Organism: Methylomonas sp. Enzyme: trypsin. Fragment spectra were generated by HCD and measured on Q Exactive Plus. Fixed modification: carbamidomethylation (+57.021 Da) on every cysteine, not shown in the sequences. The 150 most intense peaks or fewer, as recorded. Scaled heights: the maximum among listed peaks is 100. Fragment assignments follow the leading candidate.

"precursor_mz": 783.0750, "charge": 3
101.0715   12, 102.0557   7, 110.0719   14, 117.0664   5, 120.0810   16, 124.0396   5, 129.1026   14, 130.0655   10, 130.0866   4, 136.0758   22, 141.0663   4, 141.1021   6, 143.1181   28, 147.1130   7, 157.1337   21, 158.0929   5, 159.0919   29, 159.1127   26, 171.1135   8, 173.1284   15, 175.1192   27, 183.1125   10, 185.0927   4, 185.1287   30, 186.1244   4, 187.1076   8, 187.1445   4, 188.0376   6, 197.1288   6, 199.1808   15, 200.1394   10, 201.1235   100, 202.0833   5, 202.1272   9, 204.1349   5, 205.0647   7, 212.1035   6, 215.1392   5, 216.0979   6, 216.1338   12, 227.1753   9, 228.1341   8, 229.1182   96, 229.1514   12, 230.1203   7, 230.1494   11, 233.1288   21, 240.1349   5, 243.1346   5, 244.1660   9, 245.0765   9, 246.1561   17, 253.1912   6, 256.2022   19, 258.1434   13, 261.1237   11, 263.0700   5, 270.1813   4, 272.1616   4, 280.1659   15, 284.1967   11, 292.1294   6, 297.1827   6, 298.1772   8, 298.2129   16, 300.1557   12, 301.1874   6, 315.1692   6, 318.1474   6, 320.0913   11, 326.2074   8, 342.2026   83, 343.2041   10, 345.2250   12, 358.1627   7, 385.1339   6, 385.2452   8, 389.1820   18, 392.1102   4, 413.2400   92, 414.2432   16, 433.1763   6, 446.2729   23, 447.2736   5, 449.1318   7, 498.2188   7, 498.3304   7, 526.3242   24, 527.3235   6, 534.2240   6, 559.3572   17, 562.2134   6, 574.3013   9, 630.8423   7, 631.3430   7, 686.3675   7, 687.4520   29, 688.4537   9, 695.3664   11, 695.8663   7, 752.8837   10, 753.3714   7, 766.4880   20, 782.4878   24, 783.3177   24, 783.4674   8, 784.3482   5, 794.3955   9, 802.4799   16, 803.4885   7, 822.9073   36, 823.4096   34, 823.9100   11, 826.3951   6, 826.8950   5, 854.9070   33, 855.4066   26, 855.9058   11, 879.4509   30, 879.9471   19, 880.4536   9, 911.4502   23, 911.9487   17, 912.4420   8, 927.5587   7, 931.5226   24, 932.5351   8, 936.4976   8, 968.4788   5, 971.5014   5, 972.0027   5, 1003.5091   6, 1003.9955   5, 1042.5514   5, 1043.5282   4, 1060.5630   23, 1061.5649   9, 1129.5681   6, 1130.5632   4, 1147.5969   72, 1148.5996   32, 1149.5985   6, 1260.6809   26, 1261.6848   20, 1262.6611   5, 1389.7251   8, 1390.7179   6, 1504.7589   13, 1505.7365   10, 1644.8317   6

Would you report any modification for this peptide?
Yes. To report: oxidation on M8.

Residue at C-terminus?
Arginine [R].

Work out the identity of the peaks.
- 102.06: imm E
- 143.12: LG-CO internal
- 157.13: IA-CO internal
- 158.09: y1-NH3
- 171.11: LG internal
- 175.12: y1
- 185.13: IA internal
- 187.14: LT-CO internal
- 197.13: LT-H2O internal
- 199.18: II-CO internal
- 201.12: a2
- 202.13: a2 isotope
- 205.06: GM(+15.99) internal
- 215.14: LT internal
- 227.18: II internal
- 229.12: b2
- 230.12: b2 isotope
- 243.13: EL internal
- 245.08: DE internal
- 246.16: y2
- 263.07: M(+15.99)D internal
- 272.16: TVA internal
- 284.20: ILG internal
- 298.21: IIA internal
- 318.15: LGM(+15.99) internal
- 320.09: GM(+15.99)D internal
- 342.20: b3
- 343.20: b3 isotope
- 345.23: y3
- 358.16: DEL internal
- 385.25: a4
- 392.11: M(+15.99)DE internal
- 413.24: b4
- 414.24: b4 isotope
- 433.18: LGM(+15.99)D internal
- 446.27: y4
- 447.27: y4 isotope
- 449.13: GM(+15.99)DE internal
- 498.33: a5
- 526.32: b5
- 527.32: b5 isotope
- 559.36: y5
- 574.30: y10^2+
- 630.84: y11^2+
- 631.34: y11^2+ isotope
- 687.45: y6
- 688.45: y6 isotope
- 695.37: y12^2+
- 695.87: y12^2+ isotope
- 752.88: y13^2+
- 794.40: y14-CH4SO^2+
- 802.48: y7
- 803.49: y7 isotope
- 822.91: y15-CH4SO^2+
- 823.41: y15-CH4SO^2+ isotope
- 823.91: y15-CH4SO^2+ 2nd isotope
- 826.40: y14^2+
- 826.90: y14^2+ isotope
- 854.91: y15^2+
- 855.41: y15^2+ isotope
- 855.91: y15^2+ 2nd isotope
- 879.45: y16-CH4SO^2+
- 879.95: y16-CH4SO^2+ isotope
- 880.45: y16-CH4SO^2+ 2nd isotope
- 911.45: y16^2+
- 911.95: y16^2+ isotope
- 931.52: y8
- 1003.51: y18^2+
- 1042.55: y9-H2O
- 1043.53: y9-NH3
- 1060.56: y9
- 1061.56: y9 isotope
- 1147.60: y10
- 1148.60: y10 isotope
- 1149.60: y10 2nd isotope
- 1260.68: y11
- 1261.68: y11 isotope
- 1389.73: y12
- 1390.72: y12 isotope
- 1504.76: y13

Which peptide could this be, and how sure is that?
DIIAILGM(+15.99)DELSEEDKLTVAR
Estimated confidence: 99%

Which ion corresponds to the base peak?
The peak at m/z 201.1235 belongs to a2, i.e. the first 2 residues (DI), charge 1+, minus CO.

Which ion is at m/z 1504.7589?
That's y13 at m/z 1504.7589, in other words the last 13 residues (DELSEEDKLTVAR), charge 1+.

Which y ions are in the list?
y1, y2, y3, y4, y5, y6, y7, y8, y9, y10, y11, y12, y13, y14, y15, y16 and y18.